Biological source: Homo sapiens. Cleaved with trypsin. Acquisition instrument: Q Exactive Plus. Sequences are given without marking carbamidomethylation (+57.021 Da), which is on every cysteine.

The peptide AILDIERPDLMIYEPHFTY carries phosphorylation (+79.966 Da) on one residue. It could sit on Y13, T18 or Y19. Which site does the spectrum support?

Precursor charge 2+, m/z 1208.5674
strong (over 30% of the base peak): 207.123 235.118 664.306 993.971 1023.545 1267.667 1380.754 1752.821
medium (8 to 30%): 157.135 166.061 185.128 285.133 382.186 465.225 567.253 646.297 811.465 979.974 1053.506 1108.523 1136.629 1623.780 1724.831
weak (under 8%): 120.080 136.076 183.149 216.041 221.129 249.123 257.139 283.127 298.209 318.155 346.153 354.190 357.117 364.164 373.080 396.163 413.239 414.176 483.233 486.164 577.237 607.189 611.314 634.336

Site: Y13. Peptide: AILDIERPDLMIY[Phospho]EPHFTY. The signal assigned to y5 at 664.306, b16^2 at 993.971 and b14 at 1752.821 is compatible with Y13 and not with T18. What is seen for y5 at 664.306, b16^2 at 993.971 and b14 at 1752.821 fits Y13 and does not fit Y19.

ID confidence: almost certain, 99%
Peak annotations:
ion	m/z
immonium F	120.08
immonium Y	136.08
a2	157.14
b2	185.13
internal PH-CO	207.12
immonium Y(ph)	216.04
internal FT-CO	221.13
internal PH	235.12
internal FT	249.12
internal HF-CO	257.14
y2	283.13
internal HF	285.13
b3	298.21
internal IY[Phospho]	357.12
internal Y[Phospho]E	373.08
internal PHF	382.19
b4	413.24
internal PHFT	483.23
internal IY[Phospho]E	486.16
y4	567.25
internal Y[Phospho]EPH	607.19
b11^2	634.34
y5-H2O	646.30
y5	664.31
b7	811.47
b16^2	993.97
b9	1023.55
b10	1136.63
b11	1267.67
b12	1380.75
b13	1623.78
a14	1724.83
b14	1752.82